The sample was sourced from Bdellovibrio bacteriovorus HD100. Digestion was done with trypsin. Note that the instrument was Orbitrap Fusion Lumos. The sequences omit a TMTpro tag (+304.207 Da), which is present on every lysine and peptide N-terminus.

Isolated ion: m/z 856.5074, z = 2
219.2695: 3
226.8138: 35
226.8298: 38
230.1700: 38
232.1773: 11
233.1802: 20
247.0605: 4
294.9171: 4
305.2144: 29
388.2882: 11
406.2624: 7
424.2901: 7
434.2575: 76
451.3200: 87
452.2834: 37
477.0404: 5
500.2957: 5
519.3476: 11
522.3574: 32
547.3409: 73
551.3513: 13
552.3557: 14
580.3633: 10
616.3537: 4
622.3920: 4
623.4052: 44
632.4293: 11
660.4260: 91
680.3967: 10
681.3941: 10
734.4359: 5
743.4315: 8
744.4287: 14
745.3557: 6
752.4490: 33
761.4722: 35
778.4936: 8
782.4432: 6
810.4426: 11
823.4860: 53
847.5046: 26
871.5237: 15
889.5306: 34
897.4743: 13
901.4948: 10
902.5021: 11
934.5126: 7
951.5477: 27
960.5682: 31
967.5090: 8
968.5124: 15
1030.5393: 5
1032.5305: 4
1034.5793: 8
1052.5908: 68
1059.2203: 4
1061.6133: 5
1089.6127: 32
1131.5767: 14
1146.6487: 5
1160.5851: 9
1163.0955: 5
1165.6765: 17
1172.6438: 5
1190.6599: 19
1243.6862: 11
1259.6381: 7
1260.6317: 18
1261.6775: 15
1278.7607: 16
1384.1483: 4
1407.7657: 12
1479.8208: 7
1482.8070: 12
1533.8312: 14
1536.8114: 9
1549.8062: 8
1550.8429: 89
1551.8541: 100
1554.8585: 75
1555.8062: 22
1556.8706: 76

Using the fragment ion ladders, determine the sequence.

The uncharged mass of the precursor at m/z 856.5074 (2+) is 1711.000 Da.

y series, reading in from the C-terminus, initial value water plus a proton (19.018):
y1 451.3200: +432.3022 = K(+304.21)
y2 522.3574: +71.0374 = A
y3 623.4052: +101.0478 = T
y4 752.4490: +129.0438 = E
y5 823.4860: +71.0370 = A
y6 951.5477: +128.0617 = Q
y7 1052.5908: +101.0431 = T
y8 1165.6765: +113.0857 = L/I
y9 1278.7607: +113.0842 = L/I
From the final y ion to the full peptide (MH+): 433.25 = E with the terminal +304.21

The b-ion series, read from the N-terminus, with a start of 1.007 (one proton):
b1 434.2575: +433.2502 = E with the terminal +304.21
b2 547.3409: +113.0834 = L/I
b3 660.4260: +113.0851 = L/I
b4 761.4722: +101.0462 = T
b5 889.5306: +128.0584 = Q
b6 960.5682: +71.0376 = A
b7 1089.6127: +129.0445 = E
b8 1190.6599: +101.0472 = T
Step from the last b ion to MH+ less water: 503.34 = possibly A + K(+304.21) (order not shown)

So the match is ELITQAETAK, and its mass works out to 1711.001 Da. These steps cannot tell L from I.

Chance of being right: 0.99
Assigned peaks: 305.2144 = cleaved tag, 406.2624 = a1, 434.2575 = b1, 451.3200 = y1, 519.3476 = a2, 522.3574 = y2, 547.3409 = b2, 623.4052 = y3, 632.4293 = a3, 660.4260 = b3, 734.4359 = y4-18, 752.4490 = y4, 761.4722 = b4, 823.4860 = y5, 847.5046 = precursor-18(2+), 871.5237 = b5-18, 889.5306 = b5, 934.5126 = y6-17, 951.5477 = y6, 960.5682 = b6, 1034.5793 = y7-18, 1052.5908 = y7, 1061.6133 = a7, 1089.6127 = b7, 1165.6765 = y8, 1172.6438 = b8-18, 1190.6599 = b8, 1243.6862 = b9-18, 1278.7607 = y9
Probably co-isolated: FVEESAYEK, charge 2, m/z 855.47; its peaks: 551.3513 = b2, 580.3633 = y2, 680.3967 = b3, 743.4315 = y3, 901.4948 = y5, 967.5090 = b6, 1030.5393 = y6